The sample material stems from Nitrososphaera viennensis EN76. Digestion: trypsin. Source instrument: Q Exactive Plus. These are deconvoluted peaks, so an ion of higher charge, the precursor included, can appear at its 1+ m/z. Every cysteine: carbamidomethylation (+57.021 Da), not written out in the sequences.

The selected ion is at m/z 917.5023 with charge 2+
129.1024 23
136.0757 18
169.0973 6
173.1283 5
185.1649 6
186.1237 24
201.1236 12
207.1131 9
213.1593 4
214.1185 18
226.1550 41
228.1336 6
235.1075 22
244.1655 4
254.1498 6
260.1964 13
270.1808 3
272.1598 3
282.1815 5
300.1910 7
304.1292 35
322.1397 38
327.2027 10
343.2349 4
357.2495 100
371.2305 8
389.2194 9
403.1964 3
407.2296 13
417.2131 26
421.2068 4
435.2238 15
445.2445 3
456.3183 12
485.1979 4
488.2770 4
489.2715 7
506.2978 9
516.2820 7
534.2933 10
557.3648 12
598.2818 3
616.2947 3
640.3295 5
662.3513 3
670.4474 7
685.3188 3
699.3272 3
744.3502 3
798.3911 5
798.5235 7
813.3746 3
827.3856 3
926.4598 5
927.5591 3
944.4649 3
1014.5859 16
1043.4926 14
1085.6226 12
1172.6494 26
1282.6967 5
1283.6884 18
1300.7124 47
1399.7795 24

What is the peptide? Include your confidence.
YASLVQSASEGAITVPKL - very strong

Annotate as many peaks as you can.
357.2495: y3, 1300.7124: y13, 226.1550: int. PK, 322.1397: b3, 304.1292: b3-18, 417.2131: b4-18, 1172.6494: y12, 1399.7795: y14, 235.1075: b2, 136.0757: immonium Y, 1283.6884: y13-17, 1014.5859: y10, 435.2238: b4, 407.2296: a4, 260.1964: y2, 456.3183: y4, 557.3648: y5, 1085.6226: y11, 201.1236: int. SL, 534.2933: b5, 506.2978: a5, 207.1131: a2, 371.2305: int. ASLV, 670.4474: y6, 300.1910: int. SLV, 516.2820: b5-18, 185.1649: int. LV-28, 254.1498: int. ASL-18, 228.1336: int. VQ, 173.1283: int. SL-28, 1282.6967: y13-18, 282.1815: int. SLV-18, 213.1593: int. LV, 927.5591: y9, 272.1598: int. ASL, 662.3513: b6

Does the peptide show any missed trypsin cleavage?
Missed cleavage count: 1; located after K17.

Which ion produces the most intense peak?
That's y3 at m/z 357.2495, in other words the last 3 residues (PKL), charge 1+.

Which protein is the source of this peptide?
Dihydroxy-acid dehydratase (ilvD, A0A060HN71), residues 542 to 559.

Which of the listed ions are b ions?
b2, b3, b4, b5 and b6.